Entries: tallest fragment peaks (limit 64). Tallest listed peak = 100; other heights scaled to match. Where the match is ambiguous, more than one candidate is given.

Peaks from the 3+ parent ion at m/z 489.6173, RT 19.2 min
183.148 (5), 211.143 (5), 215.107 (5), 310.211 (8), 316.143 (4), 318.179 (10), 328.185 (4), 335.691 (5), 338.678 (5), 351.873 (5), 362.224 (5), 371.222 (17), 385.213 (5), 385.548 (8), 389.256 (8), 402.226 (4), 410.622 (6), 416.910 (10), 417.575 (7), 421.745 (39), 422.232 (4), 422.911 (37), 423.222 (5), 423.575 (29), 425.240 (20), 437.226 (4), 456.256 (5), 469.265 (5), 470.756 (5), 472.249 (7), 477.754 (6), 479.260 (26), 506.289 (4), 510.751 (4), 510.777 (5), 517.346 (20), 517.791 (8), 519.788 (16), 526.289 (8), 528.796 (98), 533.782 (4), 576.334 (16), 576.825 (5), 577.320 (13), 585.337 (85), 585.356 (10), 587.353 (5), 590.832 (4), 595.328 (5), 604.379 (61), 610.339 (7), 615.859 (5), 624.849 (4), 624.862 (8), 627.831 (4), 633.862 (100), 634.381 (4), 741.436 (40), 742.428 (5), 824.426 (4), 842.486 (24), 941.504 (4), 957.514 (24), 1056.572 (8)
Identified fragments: 389.26 (y3 +RTL) | 517.35 (y4 +K) | 604.38 (y5 +S) | 741.44 (y6 +H) | 371.22 (y6++) | 842.49 (y7 +T) | 421.75 (y7++) | 957.51 (y8 +D) | 479.26 (y8++) | 1056.57 (y9 +V) | 528.80 (y9++) | 585.34 (y10++ +L) | 633.86 (y11++ +P) | 422.91 (y11+++) | 587.35 (y5-NH3) | 519.79 (y9-H2O++) | 576.33 (y10-H2O++) | 576.83 (y10-NH3++) | 624.86 (y11-H2O++) | 183.15 (internal-LP-CO) | 211.14 (internal-LP) | 310.21 (internal-PLV) | 328.19 (internal-LVD) | 425.24 (internal-PLVD) | 526.29 (internal-PLVDT)
Call: SLPLVDTHSKRTL (secure, 99%)
Modifications: none
Precursor mass error: +3.3 ppm
Cleavages seen: 9 of 12
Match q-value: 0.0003
Taxon: Mus musculus

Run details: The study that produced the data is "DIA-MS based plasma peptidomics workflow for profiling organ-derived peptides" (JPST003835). The sample material stems from Mus musculus. Experimental condition: material: pancreas; extract: endogenous peptide extract. Sample preparation did not include digestion with a protease. Instrument used: timsTOF HT.